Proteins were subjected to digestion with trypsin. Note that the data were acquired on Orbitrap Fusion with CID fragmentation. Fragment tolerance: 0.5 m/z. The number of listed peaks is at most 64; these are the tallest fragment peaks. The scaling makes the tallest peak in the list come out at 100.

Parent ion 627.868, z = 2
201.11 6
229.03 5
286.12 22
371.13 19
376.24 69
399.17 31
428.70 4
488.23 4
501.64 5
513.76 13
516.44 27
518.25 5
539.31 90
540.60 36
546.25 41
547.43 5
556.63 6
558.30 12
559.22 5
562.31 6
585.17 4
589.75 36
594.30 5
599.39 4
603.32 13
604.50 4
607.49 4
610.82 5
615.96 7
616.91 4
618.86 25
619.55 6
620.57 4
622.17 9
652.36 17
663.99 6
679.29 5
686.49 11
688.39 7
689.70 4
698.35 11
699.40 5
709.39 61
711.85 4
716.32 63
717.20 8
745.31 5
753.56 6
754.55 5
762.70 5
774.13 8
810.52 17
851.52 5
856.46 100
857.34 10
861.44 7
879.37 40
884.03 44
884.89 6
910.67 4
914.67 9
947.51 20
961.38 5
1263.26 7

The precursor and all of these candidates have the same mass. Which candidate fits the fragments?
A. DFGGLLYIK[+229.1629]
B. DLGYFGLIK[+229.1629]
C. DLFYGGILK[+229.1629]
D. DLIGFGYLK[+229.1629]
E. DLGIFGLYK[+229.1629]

The answer is E.

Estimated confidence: very high
Fragment annotation: 376.24 = y1; 539.31 = y2; 652.36 = y3; 709.39 = y4; 856.46 = y5; 428.70 = y5 2+; 513.76 = y7 2+; 229.03 = b2; 286.12 = b3; 399.17 = b4; 546.25 = b5; 603.32 = b6; 716.32 = b7; 879.37 = b8; 585.17 = b6-H2O; 698.35 = b7-H2O; 861.44 = b8-H2O; 201.11 = a2; 371.13 = a4; 518.25 = a5; 688.39 = a7; 618.86 = p-H2O 2+; 547.43 = b5 M+1; 604.50 = b6 M+1; 699.40 = b7-H2O M+1; 717.20 = b7 M+1; 857.34 = y5 M+1